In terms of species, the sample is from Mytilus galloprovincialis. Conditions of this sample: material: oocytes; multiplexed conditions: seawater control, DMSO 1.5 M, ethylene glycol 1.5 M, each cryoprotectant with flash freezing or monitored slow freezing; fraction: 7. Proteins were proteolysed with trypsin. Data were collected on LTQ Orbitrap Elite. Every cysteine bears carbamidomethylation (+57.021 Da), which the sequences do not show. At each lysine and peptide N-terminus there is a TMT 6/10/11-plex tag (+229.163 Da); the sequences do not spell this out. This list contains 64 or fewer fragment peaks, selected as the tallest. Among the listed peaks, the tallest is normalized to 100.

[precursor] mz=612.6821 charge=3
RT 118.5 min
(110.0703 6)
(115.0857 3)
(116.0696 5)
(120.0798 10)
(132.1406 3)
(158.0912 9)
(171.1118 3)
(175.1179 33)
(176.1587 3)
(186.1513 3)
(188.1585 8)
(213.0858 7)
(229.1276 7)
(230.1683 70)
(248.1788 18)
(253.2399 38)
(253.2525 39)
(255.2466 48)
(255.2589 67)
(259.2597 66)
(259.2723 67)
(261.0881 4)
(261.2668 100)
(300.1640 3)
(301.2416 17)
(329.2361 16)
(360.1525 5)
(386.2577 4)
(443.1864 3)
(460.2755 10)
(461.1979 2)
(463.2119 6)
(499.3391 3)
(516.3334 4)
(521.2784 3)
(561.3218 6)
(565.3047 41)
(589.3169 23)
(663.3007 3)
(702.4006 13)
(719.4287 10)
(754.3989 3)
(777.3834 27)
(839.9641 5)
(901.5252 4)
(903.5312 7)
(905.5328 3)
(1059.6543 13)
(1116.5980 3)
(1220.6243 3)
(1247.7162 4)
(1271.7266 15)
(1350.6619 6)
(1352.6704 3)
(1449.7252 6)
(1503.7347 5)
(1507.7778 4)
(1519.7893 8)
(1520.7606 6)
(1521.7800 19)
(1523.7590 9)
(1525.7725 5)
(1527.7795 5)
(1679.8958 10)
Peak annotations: y1 175.1179 | y5 565.3047 | y7 777.3834 | y9 1247.7162 | y11^2+ 754.3989 | b1 329.2361 | b2 460.2755 | b3 589.3169 | b4 702.4006 | b5 1059.6543 | b7 1271.7266 | y1-NH3 158.0912 | y2-NH3 229.1276 | y3-NH3 300.1640 | y6-NH3 663.3007 | a1 301.2416 | a3 561.3218 | int PDF 360.1525 | int PDFT 461.1979 | imm F 120.0798 | whole tag 230.1683
Best match: VMELKPDFTAAR (0.99)
Mods: only the fixed ones; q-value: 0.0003; Protein's organism: Mytilus galloprovincialis; Residues whose order the peaks leave open: P6-D7, F8-A11